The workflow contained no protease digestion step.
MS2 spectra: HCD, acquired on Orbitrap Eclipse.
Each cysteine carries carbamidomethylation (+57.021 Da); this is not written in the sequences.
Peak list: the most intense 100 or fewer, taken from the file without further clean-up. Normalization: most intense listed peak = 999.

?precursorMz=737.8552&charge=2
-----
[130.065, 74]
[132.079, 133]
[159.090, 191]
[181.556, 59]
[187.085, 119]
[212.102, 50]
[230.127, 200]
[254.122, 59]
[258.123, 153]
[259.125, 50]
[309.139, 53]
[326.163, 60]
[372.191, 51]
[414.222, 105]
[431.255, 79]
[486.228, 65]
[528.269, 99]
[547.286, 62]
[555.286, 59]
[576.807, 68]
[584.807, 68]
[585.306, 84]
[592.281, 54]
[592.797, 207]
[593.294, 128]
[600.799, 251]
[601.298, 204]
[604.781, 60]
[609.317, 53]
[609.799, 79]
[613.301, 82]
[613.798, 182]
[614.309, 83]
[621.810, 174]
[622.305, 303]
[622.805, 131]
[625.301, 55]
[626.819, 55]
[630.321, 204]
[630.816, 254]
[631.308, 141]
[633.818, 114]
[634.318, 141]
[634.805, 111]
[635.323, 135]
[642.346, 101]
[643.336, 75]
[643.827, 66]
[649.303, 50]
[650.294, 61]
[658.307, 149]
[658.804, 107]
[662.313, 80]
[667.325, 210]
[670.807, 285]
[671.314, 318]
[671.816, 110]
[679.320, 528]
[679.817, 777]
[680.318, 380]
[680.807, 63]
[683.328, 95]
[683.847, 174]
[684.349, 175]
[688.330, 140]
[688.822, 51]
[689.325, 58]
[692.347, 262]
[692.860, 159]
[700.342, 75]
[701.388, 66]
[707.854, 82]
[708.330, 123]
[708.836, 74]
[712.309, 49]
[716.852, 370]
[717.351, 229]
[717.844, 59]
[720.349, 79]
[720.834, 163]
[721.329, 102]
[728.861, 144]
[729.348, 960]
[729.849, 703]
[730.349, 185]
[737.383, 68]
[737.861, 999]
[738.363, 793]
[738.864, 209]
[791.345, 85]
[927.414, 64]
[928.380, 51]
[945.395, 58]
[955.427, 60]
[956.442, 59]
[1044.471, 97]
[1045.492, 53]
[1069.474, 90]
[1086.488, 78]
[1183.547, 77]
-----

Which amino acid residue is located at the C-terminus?
V = valine.

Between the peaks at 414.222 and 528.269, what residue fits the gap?
Observed difference: 114.047. Matching residue: asparagine (N). Residue mass: 114.043.

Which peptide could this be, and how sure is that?
AWRNRCQNRDV, probability 0.99

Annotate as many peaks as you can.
{"631.308": "y5", "791.345": "y6", "258.123": "b2", "414.222": "b3", "528.269": "b4", "1086.488": "b8", "621.810": "b9²⁺", "679.320": "b10²⁺", "372.191": "y3-NH3", "486.228": "y4-NH3", "613.301": "y5-H2O", "1044.471": "y8-NH3", "955.427": "b7-NH3", "1069.474": "b8-NH3", "670.807": "b10-NH3²⁺", "230.127": "a2", "728.861": "precursor-H2O²⁺", "729.348": "precursor-NH3²⁺", "159.090": "imm. W", "259.125": "b2 iso1", "671.314": "b10-NH3²⁺ iso1", "671.816": "b10-NH3²⁺ iso2", "679.817": "b10²⁺ iso1", "680.318": "b10²⁺ iso2", "729.849": "precursor-NH3²⁺ iso1", "730.349": "precursor-NH3²⁺ iso2"}

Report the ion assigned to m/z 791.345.
The signal at m/z 791.345 is annotated y6: the last 6 residues (CQNRDV), charge 1+.

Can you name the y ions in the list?
y5 and y6.

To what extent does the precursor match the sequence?
Computed m/z 737.8577, giving -3.3 ppm error.

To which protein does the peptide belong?
Lysozyme C (LYZ, P61626), residues 129 to 139.